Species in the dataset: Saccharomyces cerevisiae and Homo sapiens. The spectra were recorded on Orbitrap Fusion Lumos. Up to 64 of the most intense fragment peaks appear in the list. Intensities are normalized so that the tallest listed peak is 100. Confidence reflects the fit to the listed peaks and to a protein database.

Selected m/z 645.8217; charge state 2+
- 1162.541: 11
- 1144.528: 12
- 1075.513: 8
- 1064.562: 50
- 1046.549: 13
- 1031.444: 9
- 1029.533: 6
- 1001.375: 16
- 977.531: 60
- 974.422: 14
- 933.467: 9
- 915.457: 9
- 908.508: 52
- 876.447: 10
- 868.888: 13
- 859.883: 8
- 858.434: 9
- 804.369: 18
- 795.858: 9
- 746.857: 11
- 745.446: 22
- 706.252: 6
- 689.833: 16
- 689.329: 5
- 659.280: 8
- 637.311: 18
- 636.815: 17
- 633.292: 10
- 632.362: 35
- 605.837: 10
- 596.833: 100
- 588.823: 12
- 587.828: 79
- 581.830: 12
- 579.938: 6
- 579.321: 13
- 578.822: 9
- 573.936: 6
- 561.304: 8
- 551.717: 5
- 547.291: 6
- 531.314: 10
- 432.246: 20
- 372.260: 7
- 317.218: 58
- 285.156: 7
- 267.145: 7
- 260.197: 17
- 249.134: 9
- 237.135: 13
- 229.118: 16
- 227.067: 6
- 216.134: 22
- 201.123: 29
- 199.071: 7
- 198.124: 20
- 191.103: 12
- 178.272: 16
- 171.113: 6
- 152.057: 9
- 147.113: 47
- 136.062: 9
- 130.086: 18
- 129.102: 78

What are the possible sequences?
KSS[Phospho]YITVDGIK
Confidence in the match: probable

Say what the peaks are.
129.102	y1-H2O
130.086	y1-NH3
147.113	y1
171.113	GI internal
198.124	b2-H2O
201.123	TV internal
216.134	b2
260.197	y2
285.156	b3-H3PO4
317.218	y3
432.246	y4
531.314	y5
561.304	b5-H3PO4
596.833	p-H3PO4++
632.362	y6
636.815	p-H2O++
637.311	p-NH3++
659.280	b5
745.446	y7
876.447	b8-H3PO4
908.508	y8
933.467	b9-H3PO4
974.422	b8
977.531	y9-H3PO4
1031.444	b9
1046.549	b10-H3PO4
1064.562	y10-H3PO4
1075.513	y9
1144.528	b10
1162.541	y10